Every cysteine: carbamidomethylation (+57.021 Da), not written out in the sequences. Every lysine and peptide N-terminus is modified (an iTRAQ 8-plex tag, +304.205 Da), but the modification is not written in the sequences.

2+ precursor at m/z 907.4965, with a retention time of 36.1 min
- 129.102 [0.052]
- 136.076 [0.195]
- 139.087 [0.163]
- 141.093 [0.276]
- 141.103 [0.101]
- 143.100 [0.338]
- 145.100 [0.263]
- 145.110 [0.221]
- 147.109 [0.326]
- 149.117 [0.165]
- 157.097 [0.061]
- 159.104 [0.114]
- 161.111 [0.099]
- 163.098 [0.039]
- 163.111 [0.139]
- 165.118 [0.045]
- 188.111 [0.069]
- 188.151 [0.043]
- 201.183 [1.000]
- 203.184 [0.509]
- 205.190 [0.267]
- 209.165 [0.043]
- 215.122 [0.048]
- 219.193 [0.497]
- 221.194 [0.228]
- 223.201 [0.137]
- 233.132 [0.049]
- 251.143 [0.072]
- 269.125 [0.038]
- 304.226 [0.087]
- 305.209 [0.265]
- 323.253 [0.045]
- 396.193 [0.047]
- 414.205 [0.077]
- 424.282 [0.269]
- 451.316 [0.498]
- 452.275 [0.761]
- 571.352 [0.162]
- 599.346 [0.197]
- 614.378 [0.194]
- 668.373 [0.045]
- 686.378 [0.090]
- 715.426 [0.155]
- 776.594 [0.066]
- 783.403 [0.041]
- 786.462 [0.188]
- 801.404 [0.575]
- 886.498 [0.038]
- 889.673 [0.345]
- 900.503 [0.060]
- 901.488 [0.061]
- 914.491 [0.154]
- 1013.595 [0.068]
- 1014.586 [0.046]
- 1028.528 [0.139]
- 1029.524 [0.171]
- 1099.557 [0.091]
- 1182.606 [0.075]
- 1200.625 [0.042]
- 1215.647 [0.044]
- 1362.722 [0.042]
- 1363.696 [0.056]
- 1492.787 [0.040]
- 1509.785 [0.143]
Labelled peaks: Y immonium 136.076, whole tag 305.209, a1 424.282, y1 451.316, b1 452.275, a2 571.352, b2 599.346, y2 614.378, b3-H2O 668.373, b3 686.378, y3 715.426, b4-H2O 783.403, y4 786.462, b4 801.404, a5 886.498, y5 900.503, b5 914.491, y6 1013.595, b6 1028.528, b6 M+1 1029.524, b7 1099.557, b8-H2O 1182.606, b8 1200.625, y8 1215.647, y9 1362.722
Best match: FFSDLNATYK, 0.99
Calculated monoisotopic mass: 1812.9872 Da | Bond coverage: 9 of 9 | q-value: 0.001 | Organism: Microcystis aeruginosa | Stretches of unproven order: none

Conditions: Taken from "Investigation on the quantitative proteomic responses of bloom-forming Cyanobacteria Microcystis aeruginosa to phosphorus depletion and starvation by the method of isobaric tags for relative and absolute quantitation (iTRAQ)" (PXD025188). The sample is from Microcystis aeruginosa. Sample details: strain: FACHB-905; material: cells; medium: BG-11 with varied phosphorus; time: 7 days; mixed conditions: phosphorus 5.4 mg/L (2 replicates), 0.054 mg/L (3 replicates), 0 mg/L (3 replicates); fraction: SCX fraction 6. The protease used was trypsin. Spectra from Q Exactive HF, fragmentation method HCD.